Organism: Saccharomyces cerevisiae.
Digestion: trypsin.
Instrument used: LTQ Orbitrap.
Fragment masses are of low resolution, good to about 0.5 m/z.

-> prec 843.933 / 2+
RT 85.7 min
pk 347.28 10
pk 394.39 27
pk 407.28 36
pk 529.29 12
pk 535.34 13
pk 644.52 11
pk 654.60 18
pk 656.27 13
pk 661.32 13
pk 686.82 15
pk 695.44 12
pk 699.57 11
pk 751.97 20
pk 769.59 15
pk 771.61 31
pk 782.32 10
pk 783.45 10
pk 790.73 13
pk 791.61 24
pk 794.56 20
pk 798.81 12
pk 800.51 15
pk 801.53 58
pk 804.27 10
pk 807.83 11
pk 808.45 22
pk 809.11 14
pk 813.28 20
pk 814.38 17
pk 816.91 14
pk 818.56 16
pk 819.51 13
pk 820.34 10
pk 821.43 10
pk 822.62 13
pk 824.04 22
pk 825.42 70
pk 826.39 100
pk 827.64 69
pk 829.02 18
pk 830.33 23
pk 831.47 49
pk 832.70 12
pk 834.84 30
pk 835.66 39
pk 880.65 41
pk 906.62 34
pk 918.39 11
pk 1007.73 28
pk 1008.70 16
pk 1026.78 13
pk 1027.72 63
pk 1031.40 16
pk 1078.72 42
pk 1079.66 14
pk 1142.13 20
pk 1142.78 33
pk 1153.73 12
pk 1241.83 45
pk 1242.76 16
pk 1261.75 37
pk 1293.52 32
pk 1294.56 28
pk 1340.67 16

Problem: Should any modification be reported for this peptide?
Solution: Yes. To report: carbamidomethylation on C1 and a heavy SILAC label on K15.

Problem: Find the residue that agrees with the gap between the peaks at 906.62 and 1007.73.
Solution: The spacing comes out at 101.11. That corresponds to threonine (T), residue mass 101.05.

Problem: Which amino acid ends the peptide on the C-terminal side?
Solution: That is lysine (K).

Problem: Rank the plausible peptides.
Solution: C[+57.0215]SVVYATHIFDGLAK[+6.0201]
Certainty: firm, 99%

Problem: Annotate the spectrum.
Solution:
  347.28 b3+
  394.39 y4+
  769.59 y7+
  906.62 y8+
  918.39 b8+
  1007.73 y9+
  1008.70 y9+ isotope
  1078.72 y10+
  1079.66 y10+ isotope
  1241.83 y11+
  1242.76 y11+ isotope

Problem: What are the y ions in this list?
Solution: y4, y7, y8, y9, y10 and y11.

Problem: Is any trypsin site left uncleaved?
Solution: Missed sites: 0.

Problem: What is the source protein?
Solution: CCR4-associated factor 16 (CAF16, P43569), residues 200 to 214.

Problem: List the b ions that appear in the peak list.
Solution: b3 and b8.